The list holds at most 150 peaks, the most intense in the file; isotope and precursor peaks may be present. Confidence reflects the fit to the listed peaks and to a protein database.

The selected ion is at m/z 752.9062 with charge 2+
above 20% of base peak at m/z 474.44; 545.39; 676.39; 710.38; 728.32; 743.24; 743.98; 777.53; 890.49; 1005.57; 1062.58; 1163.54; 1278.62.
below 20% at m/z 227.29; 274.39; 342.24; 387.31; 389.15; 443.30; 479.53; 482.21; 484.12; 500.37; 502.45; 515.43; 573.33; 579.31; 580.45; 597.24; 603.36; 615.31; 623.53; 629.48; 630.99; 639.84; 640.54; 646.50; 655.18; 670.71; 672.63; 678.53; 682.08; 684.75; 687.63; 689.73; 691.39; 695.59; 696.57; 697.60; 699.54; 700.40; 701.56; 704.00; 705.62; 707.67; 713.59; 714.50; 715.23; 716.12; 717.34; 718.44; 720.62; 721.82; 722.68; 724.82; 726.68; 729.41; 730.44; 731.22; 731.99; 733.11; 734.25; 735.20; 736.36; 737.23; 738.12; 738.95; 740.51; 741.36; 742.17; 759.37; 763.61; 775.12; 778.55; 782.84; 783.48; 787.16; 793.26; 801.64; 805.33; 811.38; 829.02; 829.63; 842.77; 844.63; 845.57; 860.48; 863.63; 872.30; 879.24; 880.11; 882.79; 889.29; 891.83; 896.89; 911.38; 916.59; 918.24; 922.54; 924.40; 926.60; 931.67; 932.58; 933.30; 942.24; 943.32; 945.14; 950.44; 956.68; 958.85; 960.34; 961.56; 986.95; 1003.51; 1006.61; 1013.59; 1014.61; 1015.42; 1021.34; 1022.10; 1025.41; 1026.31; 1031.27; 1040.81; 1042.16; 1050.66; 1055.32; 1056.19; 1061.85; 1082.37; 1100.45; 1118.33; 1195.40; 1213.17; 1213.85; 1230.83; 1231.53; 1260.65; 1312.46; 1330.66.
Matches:
  LLDTGDITMASIVR (0.99)
Chemical formula: C64H113N17O22S; Share of listed intensity explained: 58%; Bonds covered: 12 of 13; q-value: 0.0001; Measured neutral mass: 1503.798 Da; Residues the ladder does not order: none
Peak identities: 274.39 = y2; 387.31 = y3; 474.44 = y4; 545.39 = y5; 676.39 = y6; 777.53 = y7; 890.49 = y8; 1005.57 = y9; 1062.58 = y10; 1163.54 = y11; 1278.62 = y12; 639.84 = y12 2+; 342.24 = b3; 443.30 = b4; 500.37 = b5; 615.31 = b6; 728.32 = b7; 960.34 = b9; 1231.53 = b12; 1330.66 = b13; 1260.65 = y12-H2O; 630.99 = y12-H2O 2+; 710.38 = b7-H2O; 811.38 = b8-H2O; 1013.59 = b10-H2O; 743.98 = p-H2O 2+; 729.41 = b7 M+1; 778.55 = y7 M+1; 1006.61 = y9 M+1; 1014.61 = b10-H2O M+1

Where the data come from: Organisms in this study: Bathymodiolus thermophilus and Bathymodiolus azoricus. Experimental condition: material: gill tissue. Protease for the digest: trypsin. Expect fragment mass errors of up to 0.5 m/z.